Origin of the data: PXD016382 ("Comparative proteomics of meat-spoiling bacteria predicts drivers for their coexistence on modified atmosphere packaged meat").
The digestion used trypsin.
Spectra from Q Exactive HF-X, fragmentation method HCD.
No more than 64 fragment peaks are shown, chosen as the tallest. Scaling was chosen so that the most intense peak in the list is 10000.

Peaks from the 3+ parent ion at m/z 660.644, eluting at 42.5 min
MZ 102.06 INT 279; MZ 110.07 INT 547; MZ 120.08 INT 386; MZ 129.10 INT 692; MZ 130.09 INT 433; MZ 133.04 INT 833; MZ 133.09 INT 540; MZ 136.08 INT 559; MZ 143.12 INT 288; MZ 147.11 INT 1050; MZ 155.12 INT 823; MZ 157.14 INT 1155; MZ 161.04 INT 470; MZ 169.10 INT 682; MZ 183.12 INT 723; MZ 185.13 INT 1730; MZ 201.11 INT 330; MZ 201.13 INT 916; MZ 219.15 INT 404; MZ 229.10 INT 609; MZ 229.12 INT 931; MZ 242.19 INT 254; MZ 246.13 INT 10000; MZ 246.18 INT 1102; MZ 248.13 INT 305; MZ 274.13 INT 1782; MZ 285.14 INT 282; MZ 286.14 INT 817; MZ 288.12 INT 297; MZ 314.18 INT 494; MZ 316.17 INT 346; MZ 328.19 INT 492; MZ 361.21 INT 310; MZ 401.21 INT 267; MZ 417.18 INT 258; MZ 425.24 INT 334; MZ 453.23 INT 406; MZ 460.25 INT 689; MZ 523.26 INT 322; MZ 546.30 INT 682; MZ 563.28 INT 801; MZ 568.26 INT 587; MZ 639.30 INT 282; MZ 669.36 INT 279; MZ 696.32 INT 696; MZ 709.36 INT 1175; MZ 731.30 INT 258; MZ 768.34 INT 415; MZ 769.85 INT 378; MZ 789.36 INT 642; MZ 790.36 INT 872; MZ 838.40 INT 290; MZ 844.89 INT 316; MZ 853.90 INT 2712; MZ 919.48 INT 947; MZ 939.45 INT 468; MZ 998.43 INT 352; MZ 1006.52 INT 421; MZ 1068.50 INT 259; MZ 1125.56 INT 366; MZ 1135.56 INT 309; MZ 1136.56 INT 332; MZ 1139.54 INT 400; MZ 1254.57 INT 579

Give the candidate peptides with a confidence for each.
C(cam)LPAFHDAETEYGQDVK
P(correct): 99%

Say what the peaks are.
246.13 a2; 853.90 y15++; 274.13 b2; 709.36 y6; 246.18 y2; 147.11 y1; 133.04 a1; 696.32 y12++; 129.10 y1-H2O; 169.10 internal PA; 546.30 y5; 568.26 internal PAFHD; 1254.57 y11; 136.08 Imm-Y; 110.07 Imm-H; 939.45 y8; 130.09 y1-NH3; 453.23 internal PAFH; 1139.54 y10; 120.08 Imm-F; 769.85 y13++; 316.17 internal PAF; 844.89 y15-H2O++; 361.21 y3; 838.40 y7; 285.14 internal FH; 639.30 internal PAFHDA; 102.06 Imm-E; 1068.50 y9

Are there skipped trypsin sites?
No site was missed.

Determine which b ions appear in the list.
b2.

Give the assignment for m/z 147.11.
The signal at m/z 147.11 is annotated y1: the last residue (K), charge 1+.

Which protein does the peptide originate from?
Ornithine carbamoyltransferase (argF, A0AAW8R9Z6, Carnobacterium divergens), residues 273 to 289.